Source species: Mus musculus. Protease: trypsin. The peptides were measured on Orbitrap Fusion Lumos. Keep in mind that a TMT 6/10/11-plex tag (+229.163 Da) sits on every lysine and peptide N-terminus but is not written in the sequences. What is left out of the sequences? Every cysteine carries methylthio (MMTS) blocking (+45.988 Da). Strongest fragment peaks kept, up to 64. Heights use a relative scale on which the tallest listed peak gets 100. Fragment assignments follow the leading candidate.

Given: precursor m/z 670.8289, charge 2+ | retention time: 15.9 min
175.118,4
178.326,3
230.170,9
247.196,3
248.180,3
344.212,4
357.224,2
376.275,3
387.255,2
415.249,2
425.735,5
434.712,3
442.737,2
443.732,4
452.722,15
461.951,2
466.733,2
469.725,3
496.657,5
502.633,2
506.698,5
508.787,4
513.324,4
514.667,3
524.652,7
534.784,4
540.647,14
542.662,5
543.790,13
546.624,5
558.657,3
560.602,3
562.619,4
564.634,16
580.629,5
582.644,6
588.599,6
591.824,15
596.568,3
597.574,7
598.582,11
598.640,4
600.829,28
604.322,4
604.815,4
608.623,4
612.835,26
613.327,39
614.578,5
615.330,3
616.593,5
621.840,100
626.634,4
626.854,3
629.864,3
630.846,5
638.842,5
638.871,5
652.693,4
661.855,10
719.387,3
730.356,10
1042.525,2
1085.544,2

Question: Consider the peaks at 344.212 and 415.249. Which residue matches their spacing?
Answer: Taking the difference yields 71.037, in agreement with alanine (A), residue mass 71.037.

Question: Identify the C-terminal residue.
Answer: Arginine [R].

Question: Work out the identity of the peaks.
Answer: y1+ (175.118), b1+ (344.212), b2+ (415.249), b4+ (615.330), b5+ (730.356), b6++ (443.732), y3-H3PO4+ (357.224), y4-H3PO4+ (513.324), b8-H3PO4++ (534.784), a2+ (387.255), precursor-H3PO4++ (621.840), tag ion (230.170)

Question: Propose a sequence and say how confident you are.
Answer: NAAEDRIS[Phospho]R - 0.99